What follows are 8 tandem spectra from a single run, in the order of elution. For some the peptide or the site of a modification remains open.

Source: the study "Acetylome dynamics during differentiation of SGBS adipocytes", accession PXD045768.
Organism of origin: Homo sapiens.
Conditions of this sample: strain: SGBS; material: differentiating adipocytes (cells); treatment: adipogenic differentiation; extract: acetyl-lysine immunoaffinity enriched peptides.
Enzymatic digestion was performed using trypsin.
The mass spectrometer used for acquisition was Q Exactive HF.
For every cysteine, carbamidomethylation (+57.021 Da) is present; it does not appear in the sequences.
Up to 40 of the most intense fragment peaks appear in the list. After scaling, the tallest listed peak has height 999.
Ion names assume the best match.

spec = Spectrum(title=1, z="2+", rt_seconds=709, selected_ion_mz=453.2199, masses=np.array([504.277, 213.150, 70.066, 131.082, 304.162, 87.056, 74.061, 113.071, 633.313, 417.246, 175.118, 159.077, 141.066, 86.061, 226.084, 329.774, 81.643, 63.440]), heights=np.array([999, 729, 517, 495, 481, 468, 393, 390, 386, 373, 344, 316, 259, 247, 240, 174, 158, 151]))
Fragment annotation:
y1 175.118
y2 304.162
y3 417.246
y4 504.277
y5 633.313
b2 159.077
b2-H2O 141.066
a2 131.082
imm. T 74.061
imm. N 87.056
Possible identities:
- GTNESLER	95%

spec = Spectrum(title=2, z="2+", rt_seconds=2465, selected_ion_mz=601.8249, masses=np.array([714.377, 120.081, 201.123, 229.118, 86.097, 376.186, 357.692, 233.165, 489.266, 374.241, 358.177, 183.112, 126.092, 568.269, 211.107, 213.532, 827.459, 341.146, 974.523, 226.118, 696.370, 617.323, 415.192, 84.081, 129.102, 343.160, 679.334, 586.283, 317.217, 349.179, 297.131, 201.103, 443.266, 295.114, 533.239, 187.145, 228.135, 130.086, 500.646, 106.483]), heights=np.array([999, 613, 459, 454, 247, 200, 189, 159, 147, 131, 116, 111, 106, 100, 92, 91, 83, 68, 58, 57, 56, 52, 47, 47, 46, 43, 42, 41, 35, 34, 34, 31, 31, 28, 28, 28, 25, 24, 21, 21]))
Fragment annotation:
y2 317.217
y3 374.241
y5 617.323
y6^2+ 357.692
y7 827.459
y8 974.523
b2 229.118
b3 376.186
b4 489.266
b6 714.377
y1-H2O 129.102
y1-NH3 130.086
y6-NH3^2+ 349.179
b2-H2O 211.107
b3-H2O 358.177
b6-H2O 696.370
a2 201.123
int(PQ) 226.118
int(GK(+42.01)) 228.135
int(PQD) 341.146
int(DGK(+42.01)) 343.160
int(PQDGK(+42.01)) 568.269
imm. K-NH3 84.081
imm. L/I 86.097
imm. F 120.081
imm. K(ac)-NH3 126.092
Possible identities:
- EVFIPQDGK(+42.01)K	99%

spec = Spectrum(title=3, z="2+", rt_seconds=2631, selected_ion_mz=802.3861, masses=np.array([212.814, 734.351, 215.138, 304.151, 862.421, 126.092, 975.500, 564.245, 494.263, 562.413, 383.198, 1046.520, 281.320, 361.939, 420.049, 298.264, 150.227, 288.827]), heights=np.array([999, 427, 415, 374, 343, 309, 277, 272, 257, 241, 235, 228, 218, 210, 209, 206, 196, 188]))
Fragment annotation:
y4 564.245
y5 734.351
y6 862.421
y7 975.500
y8 1046.520
a2 215.138
imm. K(ac)-NH3 126.092
Possible identities:
- ELADEALQK(+42.01)CQEK	90%

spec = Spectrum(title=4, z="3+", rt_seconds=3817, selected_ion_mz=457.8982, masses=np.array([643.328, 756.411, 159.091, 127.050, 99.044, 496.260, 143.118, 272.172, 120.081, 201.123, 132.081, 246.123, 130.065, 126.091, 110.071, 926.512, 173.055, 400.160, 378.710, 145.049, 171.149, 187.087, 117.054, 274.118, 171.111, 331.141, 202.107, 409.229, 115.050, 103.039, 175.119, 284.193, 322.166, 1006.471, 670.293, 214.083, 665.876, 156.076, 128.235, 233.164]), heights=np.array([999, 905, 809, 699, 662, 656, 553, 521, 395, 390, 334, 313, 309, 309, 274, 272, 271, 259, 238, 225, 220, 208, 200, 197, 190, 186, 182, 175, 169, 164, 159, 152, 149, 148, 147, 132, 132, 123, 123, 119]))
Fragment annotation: -
Possible identities: unknown

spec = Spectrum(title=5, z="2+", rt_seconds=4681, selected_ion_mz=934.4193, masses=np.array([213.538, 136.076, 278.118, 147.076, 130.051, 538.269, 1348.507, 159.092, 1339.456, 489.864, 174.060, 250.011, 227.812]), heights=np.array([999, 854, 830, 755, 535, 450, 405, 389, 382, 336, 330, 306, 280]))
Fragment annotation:
y1 147.076
y2 278.118
b4 538.269
y1-NH3 130.051
imm. Y 136.076
imm. W 159.092
Possible identities:
- ETHK(+42.01)PLGDWSYAYMQ	50%
- (+42.01)-ETHKPLGDWSYAYMQ	5%
The fragments leave the site open.

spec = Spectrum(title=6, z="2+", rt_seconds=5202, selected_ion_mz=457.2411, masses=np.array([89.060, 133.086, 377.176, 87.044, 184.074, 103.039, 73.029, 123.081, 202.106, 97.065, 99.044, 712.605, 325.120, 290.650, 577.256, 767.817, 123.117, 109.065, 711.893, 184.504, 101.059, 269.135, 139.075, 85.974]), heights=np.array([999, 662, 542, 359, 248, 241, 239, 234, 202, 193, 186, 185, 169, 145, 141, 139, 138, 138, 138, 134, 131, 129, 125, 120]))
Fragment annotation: -
Possible identities: unidentified

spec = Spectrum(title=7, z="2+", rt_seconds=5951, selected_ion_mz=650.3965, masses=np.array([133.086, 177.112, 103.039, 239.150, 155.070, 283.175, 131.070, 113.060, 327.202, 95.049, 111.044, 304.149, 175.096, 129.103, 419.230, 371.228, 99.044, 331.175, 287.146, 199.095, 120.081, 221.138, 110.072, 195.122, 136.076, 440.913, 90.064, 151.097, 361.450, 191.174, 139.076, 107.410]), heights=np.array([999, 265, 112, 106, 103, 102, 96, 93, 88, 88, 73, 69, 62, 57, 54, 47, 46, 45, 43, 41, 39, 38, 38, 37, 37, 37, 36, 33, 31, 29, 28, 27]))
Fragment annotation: -
Possible identities: unidentified

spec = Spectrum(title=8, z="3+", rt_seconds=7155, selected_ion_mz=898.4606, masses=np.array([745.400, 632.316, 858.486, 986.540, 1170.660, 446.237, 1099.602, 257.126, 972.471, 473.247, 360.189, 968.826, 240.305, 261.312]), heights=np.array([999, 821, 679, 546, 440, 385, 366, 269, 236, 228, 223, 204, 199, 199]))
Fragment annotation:
y4 446.237
y5 632.316
y6 745.400
y7 858.486
y8 986.540
y10 1170.660
Possible identities:
- SVTYTLAQLPCASMALQILWEAAR	90%